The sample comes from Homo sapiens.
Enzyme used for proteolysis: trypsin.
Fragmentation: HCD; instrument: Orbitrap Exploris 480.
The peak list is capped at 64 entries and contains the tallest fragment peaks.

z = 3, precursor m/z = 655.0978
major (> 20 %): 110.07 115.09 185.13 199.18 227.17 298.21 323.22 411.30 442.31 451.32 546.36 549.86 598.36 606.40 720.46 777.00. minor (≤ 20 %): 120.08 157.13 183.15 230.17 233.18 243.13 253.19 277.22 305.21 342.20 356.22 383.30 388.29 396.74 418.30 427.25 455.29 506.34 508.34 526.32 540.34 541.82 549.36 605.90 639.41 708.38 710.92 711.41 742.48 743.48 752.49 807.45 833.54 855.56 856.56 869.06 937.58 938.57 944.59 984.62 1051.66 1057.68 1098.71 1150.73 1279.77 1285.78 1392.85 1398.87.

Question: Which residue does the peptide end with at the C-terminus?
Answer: Lysine, i.e. K.

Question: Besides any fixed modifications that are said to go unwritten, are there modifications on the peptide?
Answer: Yes, the peptide has a TMTpro tag on K11 and a TMTpro tag on K12.

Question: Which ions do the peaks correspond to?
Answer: y1 (451.32), y2^2 (442.31), y3^2 (506.34), y4 (1098.71), y4^2 (549.86), y5^2 (606.40), y7^2 (720.46), y8^2 (777.00), y9^2 (833.54), y10^2 (869.06), b2 (227.17), b3 (298.21), b4 (411.30), b7 (752.49), a2 (199.18), a4 (383.30), internal-IA-28 (157.13), internal-IA (185.13), internal-LE (243.13), internal-LEV (342.20), internal-LLE (356.22), internal-ALLE (427.25), internal-LLEV (455.29), intact tag (305.21)

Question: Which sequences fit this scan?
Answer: LIALLEVLSQK(tmtpro)K(tmtpro)
Assignment confidence: firm, 99%
Alternative assignments: none

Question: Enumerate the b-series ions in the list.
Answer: b2, b3, b4 and b7.

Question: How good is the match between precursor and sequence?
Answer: Against the calculated m/z of 655.0986, the error is -1.1 ppm.